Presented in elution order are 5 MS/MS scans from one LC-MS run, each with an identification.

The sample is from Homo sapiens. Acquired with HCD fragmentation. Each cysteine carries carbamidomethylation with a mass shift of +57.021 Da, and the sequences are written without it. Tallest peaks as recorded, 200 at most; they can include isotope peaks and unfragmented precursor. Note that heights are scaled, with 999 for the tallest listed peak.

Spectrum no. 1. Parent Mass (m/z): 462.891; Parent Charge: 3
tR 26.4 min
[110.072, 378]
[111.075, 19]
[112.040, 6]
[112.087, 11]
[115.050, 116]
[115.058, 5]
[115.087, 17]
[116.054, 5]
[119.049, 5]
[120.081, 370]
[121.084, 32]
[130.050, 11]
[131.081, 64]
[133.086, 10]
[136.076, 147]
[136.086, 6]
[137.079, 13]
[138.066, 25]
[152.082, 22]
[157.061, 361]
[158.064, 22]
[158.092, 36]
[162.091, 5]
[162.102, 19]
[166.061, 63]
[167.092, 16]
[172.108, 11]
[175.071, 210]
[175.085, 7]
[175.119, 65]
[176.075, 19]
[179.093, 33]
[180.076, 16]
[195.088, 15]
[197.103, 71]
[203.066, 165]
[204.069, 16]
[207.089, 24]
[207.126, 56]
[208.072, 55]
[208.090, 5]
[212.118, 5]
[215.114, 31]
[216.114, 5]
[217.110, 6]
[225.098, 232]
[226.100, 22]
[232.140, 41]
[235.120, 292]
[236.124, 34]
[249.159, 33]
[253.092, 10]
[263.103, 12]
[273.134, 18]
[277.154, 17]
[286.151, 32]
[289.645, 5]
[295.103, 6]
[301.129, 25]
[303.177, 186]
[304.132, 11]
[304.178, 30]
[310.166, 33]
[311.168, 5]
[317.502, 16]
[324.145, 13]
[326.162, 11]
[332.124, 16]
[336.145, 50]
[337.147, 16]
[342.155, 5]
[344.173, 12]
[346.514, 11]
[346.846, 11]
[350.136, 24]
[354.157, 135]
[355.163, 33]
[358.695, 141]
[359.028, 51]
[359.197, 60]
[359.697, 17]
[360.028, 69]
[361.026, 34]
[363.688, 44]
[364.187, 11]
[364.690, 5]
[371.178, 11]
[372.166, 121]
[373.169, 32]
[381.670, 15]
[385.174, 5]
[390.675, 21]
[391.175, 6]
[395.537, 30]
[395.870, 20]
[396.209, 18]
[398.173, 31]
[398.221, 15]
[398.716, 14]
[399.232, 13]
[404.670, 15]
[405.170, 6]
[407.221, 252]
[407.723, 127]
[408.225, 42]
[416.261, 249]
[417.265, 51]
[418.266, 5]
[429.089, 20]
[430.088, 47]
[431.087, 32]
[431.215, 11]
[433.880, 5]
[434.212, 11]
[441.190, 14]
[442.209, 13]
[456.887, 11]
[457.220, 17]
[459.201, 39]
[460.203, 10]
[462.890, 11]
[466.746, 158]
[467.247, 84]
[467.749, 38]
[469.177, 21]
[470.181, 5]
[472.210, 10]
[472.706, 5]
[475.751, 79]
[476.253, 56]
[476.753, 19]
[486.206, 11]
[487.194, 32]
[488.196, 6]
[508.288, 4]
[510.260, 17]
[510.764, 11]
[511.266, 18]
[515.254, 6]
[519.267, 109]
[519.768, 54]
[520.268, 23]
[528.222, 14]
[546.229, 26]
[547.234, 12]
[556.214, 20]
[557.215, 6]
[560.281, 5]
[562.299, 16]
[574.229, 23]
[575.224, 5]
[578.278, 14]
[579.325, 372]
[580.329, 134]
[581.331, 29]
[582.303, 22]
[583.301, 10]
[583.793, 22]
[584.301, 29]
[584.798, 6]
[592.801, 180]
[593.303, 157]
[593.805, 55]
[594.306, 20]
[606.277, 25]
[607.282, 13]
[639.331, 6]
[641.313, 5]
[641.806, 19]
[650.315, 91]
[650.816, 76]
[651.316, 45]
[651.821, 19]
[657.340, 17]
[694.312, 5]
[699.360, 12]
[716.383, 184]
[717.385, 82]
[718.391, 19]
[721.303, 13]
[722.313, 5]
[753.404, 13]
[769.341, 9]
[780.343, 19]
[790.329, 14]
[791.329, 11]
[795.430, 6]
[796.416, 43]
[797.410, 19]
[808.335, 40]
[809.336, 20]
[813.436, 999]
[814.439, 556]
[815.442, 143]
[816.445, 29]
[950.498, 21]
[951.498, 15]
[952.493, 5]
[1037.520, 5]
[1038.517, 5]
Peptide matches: {"SDFSHPHYLAGR": 0.99}
Protein's organism: Homo sapiens
Peak identities:
110.07,immonium H
111.08,immonium H M+1
112.09,immonium R-17
120.08,immonium F
121.08,immonium F M+1
136.08,immonium Y
137.08,immonium Y M+1
158.09,y1-17
175.07,a2
175.12,y1
176.08,a2 M+1
197.10,int SH-28
203.07,b2
204.07,b2 M+1
207.09,int SH-18
207.13,int HP-28
208.09,int SH-18 M+1
215.11,y2-17
225.10,int SH
226.10,int SH M+1
232.14,y2
235.12,int HP
236.12,int HP M+1
249.16,int YL-28
263.10,int DF
273.13,int HY-28
277.15,int YL
286.15,y3-17
301.13,int HY
303.18,y3
304.18,y3 M+1
332.12,b3-18
336.15,b6^2
346.51,y9^3
346.85,y9^3 M+1
350.14,b3
354.16,int FSH-18
355.16,int FSH-18 M+1
358.70,y6^2
359.20,y6^2 M+1
359.70,y6^2 M+2
372.17,int FSH
373.17,int FSH M+1
395.54,y10^3
395.87,y10^3 M+1
396.21,y10^3 M+2
399.23,y4-17
404.67,b7^2
405.17,b7^2 M+1
407.22,y7^2
407.72,y7^2 M+1
408.23,y7^2 M+2
416.26,y4
417.27,y4 M+1
418.27,y4 M+2
433.88,y11^3
456.89,prec-18^3
457.22,prec-18^3 M+1
462.89,prec^3
475.75,y8^2
476.25,y8^2 M+1
476.75,y8^2 M+2
486.21,b8^2
487.19,int DFSH
488.20,int DFSH M+1
510.26,y9-18^2
510.76,y9-18^2 M+1
511.27,int PHYL
519.27,y9^2
519.77,y9^2 M+1
520.27,y9^2 M+2
546.23,a5
547.23,a5 M+1
556.21,b5-18
557.22,b5-18 M+1
562.30,y5-17
574.23,b5
579.33,y5
580.33,y5 M+1
581.33,y5 M+2
582.30,int PHYLA
583.30,int PHYLA M+1
583.79,y10-18^2
592.80,y10^2
593.30,y10^2 M+1
593.81,y10^2 M+2
594.31,y10^2 M+3
641.31,y11-18^2
641.81,y11-17^2
650.32,y11^2
650.82,y11^2 M+1
651.32,y11^2 M+2
651.82,y11^2 M+3
699.36,y6-17
716.38,y6
717.39,y6 M+1
718.39,y6 M+2
780.34,a7
790.33,b7-18
791.33,b7-18 M+1
796.42,y7-17
808.34,b7
809.34,b7 M+1
813.44,y7
814.44,y7 M+1
815.44,y7 M+2
816.45,y7 M+3
950.50,y8
951.50,y8 M+1
952.49,y8 M+2
1037.52,y9
1038.52,y9 M+1

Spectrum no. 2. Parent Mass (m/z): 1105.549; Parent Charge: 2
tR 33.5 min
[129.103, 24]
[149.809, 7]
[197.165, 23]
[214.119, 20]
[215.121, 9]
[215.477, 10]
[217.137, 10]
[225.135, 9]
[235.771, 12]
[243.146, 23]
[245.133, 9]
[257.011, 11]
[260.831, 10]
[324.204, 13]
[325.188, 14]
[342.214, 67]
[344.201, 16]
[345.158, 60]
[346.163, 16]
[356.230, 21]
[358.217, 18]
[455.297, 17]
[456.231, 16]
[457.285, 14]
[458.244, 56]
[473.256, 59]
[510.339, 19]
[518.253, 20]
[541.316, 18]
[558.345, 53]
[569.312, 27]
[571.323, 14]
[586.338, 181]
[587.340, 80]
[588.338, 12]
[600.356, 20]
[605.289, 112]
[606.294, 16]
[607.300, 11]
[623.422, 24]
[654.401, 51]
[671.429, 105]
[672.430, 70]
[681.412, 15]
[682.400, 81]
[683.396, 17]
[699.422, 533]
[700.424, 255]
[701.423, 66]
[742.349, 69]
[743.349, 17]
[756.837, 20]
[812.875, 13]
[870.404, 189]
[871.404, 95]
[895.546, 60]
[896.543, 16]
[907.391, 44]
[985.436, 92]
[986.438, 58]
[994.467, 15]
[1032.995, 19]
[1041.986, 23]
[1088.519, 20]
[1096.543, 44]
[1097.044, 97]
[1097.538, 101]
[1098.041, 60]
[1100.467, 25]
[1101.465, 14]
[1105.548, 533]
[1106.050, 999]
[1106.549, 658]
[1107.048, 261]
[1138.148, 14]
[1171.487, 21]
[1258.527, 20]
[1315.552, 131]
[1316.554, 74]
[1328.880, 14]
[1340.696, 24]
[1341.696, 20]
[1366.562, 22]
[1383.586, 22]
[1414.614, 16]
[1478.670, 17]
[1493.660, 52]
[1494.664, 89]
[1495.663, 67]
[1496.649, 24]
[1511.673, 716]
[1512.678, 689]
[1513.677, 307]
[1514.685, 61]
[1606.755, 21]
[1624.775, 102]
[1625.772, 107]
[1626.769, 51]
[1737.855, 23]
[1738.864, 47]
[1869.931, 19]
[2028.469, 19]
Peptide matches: {"KNVMLLPVGSADDGAHSQNEK": 0.99}
Protein's organism: Homo sapiens
Peak identities:
129.10,y1-18
214.12,int NV
217.14,int ML-28
225.14,b2-18
243.15,b2
245.13,int ML
324.20,b3-18
325.19,b3-17
342.21,b3
344.20,int VML
345.16,int NVM
346.16,int NVM M+1
358.22,int MLL
456.23,b4-17
457.29,int VMLL
458.24,int NVML
473.26,b4
518.25,y4
558.35,a5
569.31,b5-17
586.34,b5
587.34,b5 M+1
605.29,y5
606.29,y5 M+1
607.30,y5 M+2
671.43,a6
672.43,a6 M+1
681.41,b6-18
682.40,b6-17
699.42,b6
700.42,b6 M+1
701.42,b6 M+2
742.35,y6
743.35,y6 M+1
812.88,y16^2
870.40,y8
871.40,y8 M+1
895.55,b8
896.54,b8 M+1
985.44,y9
986.44,y9 M+1
1033.00,y20-17^2
1096.54,prec-18^2
1097.04,prec-17^2
1097.54,prec-17^2 M+1
1098.04,prec-17^2 M+2
1100.47,y10
1101.47,y10 M+1
1105.55,prec^2
1106.05,prec^2 M+1
1106.55,prec^2 M+2
1107.05,prec^2 M+3
1171.49,y11
1258.53,y12
1315.55,y13
1316.55,y13 M+1
1340.70,b13
1341.70,b13 M+1
1414.61,y14
1493.66,y15-18
1494.66,y15-17
1495.66,y15-17 M+1
1511.67,y15
1512.68,y15 M+1
1513.68,y15 M+2
1514.69,y15 M+3
1606.76,y16-18
1624.78,y16
1625.77,y16 M+1
1626.77,y16 M+2
1737.86,y17
1738.86,y17 M+1

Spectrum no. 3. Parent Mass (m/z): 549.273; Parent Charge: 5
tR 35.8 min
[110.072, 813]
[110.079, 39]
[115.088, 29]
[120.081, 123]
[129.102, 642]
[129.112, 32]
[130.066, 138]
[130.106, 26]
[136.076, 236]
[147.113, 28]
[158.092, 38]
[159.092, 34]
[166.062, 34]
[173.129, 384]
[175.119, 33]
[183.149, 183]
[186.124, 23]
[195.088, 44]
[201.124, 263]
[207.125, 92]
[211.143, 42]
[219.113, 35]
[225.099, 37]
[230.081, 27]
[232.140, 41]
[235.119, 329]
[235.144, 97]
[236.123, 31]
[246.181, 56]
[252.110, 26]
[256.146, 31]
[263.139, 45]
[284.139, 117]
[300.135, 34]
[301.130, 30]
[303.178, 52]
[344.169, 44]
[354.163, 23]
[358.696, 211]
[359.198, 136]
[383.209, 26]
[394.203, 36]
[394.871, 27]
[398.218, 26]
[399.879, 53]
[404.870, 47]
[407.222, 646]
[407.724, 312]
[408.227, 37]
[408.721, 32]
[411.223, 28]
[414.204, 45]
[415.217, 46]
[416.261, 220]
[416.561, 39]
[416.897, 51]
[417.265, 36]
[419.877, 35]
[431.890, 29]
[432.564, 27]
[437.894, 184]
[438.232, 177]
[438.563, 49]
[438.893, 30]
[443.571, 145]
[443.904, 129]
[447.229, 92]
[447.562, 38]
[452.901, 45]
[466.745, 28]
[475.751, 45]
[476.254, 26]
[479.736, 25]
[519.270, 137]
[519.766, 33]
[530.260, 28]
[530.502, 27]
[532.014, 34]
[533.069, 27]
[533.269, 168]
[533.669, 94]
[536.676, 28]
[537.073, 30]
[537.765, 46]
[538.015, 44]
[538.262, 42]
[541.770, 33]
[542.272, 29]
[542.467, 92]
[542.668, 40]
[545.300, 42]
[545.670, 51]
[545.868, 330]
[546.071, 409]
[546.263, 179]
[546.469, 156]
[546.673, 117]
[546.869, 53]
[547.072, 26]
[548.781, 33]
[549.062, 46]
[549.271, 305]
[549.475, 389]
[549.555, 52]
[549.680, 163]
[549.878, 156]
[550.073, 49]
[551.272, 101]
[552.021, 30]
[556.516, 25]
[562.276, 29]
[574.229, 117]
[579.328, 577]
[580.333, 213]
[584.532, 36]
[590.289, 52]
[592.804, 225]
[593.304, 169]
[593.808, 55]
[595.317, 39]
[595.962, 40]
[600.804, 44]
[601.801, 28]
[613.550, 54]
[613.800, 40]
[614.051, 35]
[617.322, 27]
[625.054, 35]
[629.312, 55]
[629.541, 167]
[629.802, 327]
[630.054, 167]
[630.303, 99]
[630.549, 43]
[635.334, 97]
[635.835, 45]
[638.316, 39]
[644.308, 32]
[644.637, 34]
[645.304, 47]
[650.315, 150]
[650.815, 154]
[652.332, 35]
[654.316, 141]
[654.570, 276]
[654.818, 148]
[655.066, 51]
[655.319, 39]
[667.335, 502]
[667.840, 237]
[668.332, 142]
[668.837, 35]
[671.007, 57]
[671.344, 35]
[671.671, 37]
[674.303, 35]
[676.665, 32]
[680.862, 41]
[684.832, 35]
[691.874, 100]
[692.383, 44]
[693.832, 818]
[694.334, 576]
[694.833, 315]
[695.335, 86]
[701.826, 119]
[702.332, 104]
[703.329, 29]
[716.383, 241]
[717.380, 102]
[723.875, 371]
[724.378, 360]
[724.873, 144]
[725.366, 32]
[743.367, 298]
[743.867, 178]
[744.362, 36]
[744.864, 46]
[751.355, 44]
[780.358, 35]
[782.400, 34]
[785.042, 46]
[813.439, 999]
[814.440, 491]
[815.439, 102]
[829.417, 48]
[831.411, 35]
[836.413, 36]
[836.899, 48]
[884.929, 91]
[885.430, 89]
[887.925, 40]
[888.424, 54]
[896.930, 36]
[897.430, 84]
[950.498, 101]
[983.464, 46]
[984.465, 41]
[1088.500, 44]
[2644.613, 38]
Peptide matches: {"KVYM[Oxidation]GHGGKPWVSDFSHPHYLAGR": 0.99}
Protein's organism: Homo sapiens
Peak identities:
110.07,immonium H
120.08,immonium F
136.08,immonium Y
158.09,y1-17
159.09,immonium W
175.12,y1
186.12,int GK
195.09,int GH
207.13,int HP-28
211.14,b2-17
225.10,int SH
232.14,y2
235.12,int HP
235.14,int VY-28
236.12,int HP M+1
252.11,int GHG
256.15,int PW-28
263.14,int VY
284.14,int PW
301.13,int HY
303.18,y3
358.70,y6^2
359.20,y6^2 M+1
383.21,int PWV
407.22,y7^2
407.72,y7^2 M+1
408.23,y7^2 M+2
416.26,y4
417.27,y4 M+1
419.88,b11^3
452.90,b12^3
475.75,y8^2
476.25,y8^2 M+1
519.27,y9^2
519.77,y9^2 M+1
545.67,prec-18^5
545.87,prec-17^5
546.07,prec-17^5 M+1
549.27,prec^5
549.48,prec^5 M+1
549.68,prec^5 M+2
549.88,prec^5 M+3
579.33,y5
580.33,y5 M+1
590.29,y15^3
592.80,y10^2
593.30,y10^2 M+1
593.81,y10^2 M+2
629.31,b11^2
650.32,y11^2
650.82,y11^2 M+1
671.01,y18^3
671.34,y18^3 M+1
684.83,y12-18^2
693.83,y12^2
694.33,y12^2 M+1
694.83,y12^2 M+2
695.34,y12^2 M+3
716.38,y6
717.38,y6 M+1
743.37,y13^2
743.87,y13^2 M+1
782.40,b8-64
813.44,y7
814.44,y7 M+1
815.44,y7 M+2
836.41,y14^2
884.93,y15^2
885.43,y15^2 M+1
887.93,b16-18^2
888.42,b16-17^2
896.93,b16^2
950.50,y8

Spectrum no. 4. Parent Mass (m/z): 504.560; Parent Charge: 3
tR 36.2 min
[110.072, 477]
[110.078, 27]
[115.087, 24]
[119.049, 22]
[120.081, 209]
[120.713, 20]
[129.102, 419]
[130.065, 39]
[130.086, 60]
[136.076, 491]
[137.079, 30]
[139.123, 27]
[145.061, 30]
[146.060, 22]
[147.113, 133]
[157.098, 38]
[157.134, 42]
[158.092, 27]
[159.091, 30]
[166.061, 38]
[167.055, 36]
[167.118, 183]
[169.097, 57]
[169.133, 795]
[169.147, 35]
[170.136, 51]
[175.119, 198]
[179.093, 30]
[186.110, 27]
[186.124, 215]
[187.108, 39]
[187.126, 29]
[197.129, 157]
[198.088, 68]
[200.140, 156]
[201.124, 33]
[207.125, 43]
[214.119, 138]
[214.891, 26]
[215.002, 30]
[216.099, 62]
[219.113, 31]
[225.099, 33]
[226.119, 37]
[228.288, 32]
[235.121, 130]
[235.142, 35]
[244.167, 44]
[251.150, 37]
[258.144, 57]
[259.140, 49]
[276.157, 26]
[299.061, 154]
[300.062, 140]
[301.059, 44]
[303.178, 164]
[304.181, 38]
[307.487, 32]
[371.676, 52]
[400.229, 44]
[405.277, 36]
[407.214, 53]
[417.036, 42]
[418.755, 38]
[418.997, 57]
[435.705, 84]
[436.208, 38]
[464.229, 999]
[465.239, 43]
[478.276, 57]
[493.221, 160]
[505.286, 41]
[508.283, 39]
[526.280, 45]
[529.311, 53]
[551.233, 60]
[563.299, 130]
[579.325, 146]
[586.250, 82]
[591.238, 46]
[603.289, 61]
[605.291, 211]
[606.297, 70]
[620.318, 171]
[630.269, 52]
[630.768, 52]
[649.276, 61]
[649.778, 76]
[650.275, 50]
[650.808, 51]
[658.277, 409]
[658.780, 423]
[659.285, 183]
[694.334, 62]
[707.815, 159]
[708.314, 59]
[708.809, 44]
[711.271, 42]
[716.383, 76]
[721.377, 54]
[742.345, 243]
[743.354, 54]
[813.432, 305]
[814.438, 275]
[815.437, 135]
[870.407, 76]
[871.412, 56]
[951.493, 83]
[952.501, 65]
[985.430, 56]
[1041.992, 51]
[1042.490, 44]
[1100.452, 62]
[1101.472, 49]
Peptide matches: {"PVGSADDGAHSQNEK": 0.90}
Protein's organism: Homo sapiens
Peak identities:
110.07,immonium H
129.10,y1-18
130.09,y1-17
147.11,y1
169.13,a2
170.14,a2 M+1
197.13,b2
198.09,int GSA-18
216.10,int GSA
258.14,y2-18
276.16,y2
371.68,y6^2
435.71,y8^2
436.21,y8^2 M+1
493.22,y9^2
586.25,y11^2
605.29,y5
606.30,y5 M+1
649.28,y13-18^2
649.78,y13-17^2
650.28,y13-17^2 M+1
658.28,y13^2
658.78,y13^2 M+1
659.29,y13^2 M+2
707.82,y14^2
708.31,y14^2 M+1
708.81,y14^2 M+2
742.35,y6
743.35,y6 M+1
870.41,y8
871.41,y8 M+1
985.43,y9
1100.45,y10
Probable second peptide in the scan: GGKPWVSDFSHPHYLAGR (4+), giving y1 175.12, y3 303.18, b5 526.28, y5 579.33, y6 716.38, y7 813.43

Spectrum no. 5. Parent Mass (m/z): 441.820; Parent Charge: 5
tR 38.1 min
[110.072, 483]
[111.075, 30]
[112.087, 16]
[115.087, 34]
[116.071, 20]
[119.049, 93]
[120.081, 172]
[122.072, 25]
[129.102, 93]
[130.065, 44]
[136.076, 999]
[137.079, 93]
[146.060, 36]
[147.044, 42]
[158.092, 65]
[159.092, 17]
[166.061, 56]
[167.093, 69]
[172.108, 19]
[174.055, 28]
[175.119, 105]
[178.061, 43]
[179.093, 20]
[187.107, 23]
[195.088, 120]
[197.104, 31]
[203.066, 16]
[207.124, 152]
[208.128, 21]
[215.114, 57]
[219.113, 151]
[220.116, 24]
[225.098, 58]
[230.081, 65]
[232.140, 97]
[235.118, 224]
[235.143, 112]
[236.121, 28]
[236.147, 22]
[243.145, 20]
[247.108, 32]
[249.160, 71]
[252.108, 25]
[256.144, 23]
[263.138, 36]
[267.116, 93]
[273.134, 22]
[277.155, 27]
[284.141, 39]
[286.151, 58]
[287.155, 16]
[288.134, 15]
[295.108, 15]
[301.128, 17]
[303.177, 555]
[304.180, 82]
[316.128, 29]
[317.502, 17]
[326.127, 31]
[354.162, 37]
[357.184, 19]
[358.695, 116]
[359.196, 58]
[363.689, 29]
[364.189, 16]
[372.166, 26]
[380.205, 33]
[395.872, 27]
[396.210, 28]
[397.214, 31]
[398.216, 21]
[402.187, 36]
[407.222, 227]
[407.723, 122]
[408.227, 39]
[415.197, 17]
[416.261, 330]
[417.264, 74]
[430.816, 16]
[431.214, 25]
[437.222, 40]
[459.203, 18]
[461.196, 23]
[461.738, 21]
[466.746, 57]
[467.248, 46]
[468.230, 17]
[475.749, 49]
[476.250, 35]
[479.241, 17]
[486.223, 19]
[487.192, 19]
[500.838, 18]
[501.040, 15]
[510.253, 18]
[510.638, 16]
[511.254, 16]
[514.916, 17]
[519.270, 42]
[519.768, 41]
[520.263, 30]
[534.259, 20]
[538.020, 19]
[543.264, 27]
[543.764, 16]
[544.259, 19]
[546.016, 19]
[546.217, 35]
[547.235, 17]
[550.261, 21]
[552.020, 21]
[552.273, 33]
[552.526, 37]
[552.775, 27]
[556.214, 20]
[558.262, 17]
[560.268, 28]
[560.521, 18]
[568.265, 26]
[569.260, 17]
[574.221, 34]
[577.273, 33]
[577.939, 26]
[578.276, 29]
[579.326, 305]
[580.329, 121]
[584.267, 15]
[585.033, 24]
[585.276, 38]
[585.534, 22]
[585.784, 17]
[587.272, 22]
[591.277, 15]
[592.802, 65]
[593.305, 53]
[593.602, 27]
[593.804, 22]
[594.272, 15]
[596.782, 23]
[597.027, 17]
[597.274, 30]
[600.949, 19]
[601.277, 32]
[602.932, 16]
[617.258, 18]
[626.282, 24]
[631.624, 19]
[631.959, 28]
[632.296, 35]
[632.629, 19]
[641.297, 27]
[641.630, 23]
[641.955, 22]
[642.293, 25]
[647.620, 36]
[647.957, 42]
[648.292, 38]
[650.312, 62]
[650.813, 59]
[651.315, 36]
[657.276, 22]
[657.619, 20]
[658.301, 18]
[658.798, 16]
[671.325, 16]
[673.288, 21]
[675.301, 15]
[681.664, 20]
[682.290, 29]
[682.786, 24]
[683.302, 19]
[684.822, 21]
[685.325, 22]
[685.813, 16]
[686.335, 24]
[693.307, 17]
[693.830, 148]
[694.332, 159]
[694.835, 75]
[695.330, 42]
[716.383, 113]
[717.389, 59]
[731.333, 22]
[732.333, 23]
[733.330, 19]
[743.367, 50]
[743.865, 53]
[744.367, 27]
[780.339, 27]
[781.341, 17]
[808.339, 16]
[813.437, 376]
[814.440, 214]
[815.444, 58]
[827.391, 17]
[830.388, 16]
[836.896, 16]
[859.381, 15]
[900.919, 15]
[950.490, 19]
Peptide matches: {"GHGGKPWVSDFSHPHYLAGR": 0.99}
Protein's organism: Homo sapiens
Peak identities:
110.07,immonium H
111.08,immonium H M+1
112.09,immonium R-17
120.08,immonium F
136.08,immonium Y
137.08,immonium Y M+1
158.09,y1-17
159.09,immonium W
167.09,a2
175.12,y1
187.11,int VS
195.09,b2
197.10,int SH-28
203.07,int SD
207.12,int HP-28
208.13,int HP-28 M+1
215.11,y2-17
225.10,int SH
232.14,y2
235.12,int HP
236.12,int HP M+1
243.15,int GGK
249.16,int YL-28
252.11,b3
256.14,int PW-28
273.13,int HY-28
277.16,int YL
284.14,int PW
286.15,y3-17
287.16,y3-17 M+1
301.13,int HY
303.18,y3
304.18,y3 M+1
317.50,y8^3
358.70,y6^2
359.20,y6^2 M+1
372.17,int FSH
380.21,int HGGK
407.22,y7^2
407.72,y7^2 M+1
408.23,y7^2 M+2
416.26,y4
417.26,y4 M+1
437.22,b5
475.75,y8^2
476.25,y8^2 M+1
487.19,int DFSH
519.27,y9^2
519.77,y9^2 M+1
552.02,prec^4
552.27,prec^4 M+1
552.53,prec^4 M+2
552.78,prec^4 M+3
579.33,y5
580.33,y5 M+1
592.80,y10^2
593.31,y10^2 M+1
593.80,y10^2 M+2
597.27,b16^3
650.31,y11^2
650.81,y11^2 M+1
651.32,y11^2 M+2
684.82,y12-18^2
685.33,y12-18^2 M+1
693.83,y12^2
694.33,y12^2 M+1
694.84,y12^2 M+2
716.38,y6
717.39,y6 M+1
732.33,int PWVSDF
743.37,y13^2
743.87,y13^2 M+1
744.37,y13^2 M+2
813.44,y7
814.44,y7 M+1
815.44,y7 M+2
950.49,y8